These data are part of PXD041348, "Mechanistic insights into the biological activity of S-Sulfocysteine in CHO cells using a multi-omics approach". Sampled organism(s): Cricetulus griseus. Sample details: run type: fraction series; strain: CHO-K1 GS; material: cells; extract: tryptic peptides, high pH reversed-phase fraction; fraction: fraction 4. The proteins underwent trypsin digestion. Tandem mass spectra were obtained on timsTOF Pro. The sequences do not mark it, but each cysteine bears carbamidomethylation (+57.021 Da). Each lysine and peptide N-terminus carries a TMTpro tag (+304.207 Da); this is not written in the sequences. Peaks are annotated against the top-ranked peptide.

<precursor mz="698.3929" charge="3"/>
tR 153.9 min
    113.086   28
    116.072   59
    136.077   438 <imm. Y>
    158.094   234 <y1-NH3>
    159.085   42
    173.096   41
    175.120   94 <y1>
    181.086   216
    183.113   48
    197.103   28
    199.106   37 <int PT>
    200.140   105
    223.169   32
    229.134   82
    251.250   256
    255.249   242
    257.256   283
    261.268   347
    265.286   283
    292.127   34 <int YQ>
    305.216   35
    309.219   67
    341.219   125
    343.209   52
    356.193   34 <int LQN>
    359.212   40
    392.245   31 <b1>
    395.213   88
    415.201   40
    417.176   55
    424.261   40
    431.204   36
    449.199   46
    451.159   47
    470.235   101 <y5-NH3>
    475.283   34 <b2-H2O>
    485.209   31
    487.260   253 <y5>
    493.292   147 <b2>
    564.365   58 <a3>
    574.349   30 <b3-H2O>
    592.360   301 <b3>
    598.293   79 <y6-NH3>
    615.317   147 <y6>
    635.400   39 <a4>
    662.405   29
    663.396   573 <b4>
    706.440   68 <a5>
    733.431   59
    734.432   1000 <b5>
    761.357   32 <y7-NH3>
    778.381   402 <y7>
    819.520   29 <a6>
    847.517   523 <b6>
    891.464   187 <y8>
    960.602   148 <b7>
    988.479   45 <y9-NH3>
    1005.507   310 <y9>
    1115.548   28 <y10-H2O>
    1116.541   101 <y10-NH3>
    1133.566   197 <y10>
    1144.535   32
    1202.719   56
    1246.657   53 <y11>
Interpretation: STVAALLQNLYQPTGGR
Reliability: high
PTMs: only the fixed ones; Chemical formula: C86[13C]7H154N24[15N]2O28; Calculated monoisotopic mass: 2092.1601 Da; Precursor mass error: -1.6 ppm; Matched intensity: 66%; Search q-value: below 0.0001; Order not fixed by the main ion series: P13-G16